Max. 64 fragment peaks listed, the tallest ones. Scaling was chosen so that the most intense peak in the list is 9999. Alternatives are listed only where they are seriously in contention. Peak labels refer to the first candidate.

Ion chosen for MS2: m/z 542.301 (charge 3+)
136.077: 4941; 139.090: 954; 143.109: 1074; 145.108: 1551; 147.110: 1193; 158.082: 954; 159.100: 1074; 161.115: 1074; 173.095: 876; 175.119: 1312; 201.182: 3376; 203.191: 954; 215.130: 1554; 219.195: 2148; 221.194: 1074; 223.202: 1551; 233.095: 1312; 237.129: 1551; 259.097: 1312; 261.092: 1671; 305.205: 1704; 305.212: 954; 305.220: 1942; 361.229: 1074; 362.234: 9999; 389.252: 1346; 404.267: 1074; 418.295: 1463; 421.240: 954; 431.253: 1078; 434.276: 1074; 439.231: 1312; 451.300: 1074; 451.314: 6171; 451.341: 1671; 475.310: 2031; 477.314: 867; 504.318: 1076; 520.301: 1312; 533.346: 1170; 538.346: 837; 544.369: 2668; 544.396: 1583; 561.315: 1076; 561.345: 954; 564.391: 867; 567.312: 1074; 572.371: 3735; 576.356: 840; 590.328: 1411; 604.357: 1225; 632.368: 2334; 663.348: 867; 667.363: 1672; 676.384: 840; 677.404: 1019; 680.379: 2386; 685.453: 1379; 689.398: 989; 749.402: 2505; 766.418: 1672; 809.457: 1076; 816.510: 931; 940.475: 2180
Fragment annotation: y1 +R at 175.119, y3 +TY at 439.231, y5 +LQ at 680.379, b1 +(itraq8)-G at 362.234, b3 +PI at 572.371, b4 +L at 685.453, y5-NH3 at 663.348, imm(Y) at 136.077, cleaved tag at 305.212
Call: (itraq8)-GPILMELQTYR
How sure: almost certain, 99%
Modifications: an iTRAQ 8-plex tag on the N-terminus | Molecular formula: C66[13C]7H121N18[15N]O20S | Share of listed intensity explained: 25% | Backbone bonds with an ion: 6 of 10 | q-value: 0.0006 | Precursor neutral mass: 1623.881 Da | Residues the ladder does not order: P2-I3, M5-E6, L7-Q8, T9-Y10

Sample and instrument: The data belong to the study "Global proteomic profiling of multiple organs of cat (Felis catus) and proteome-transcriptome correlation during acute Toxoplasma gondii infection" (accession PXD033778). This sample is of Felis catus origin. Experimental condition: time: 7 days post-infection. Enzyme: trypsin. The spectra were recorded on TripleTOF 5600.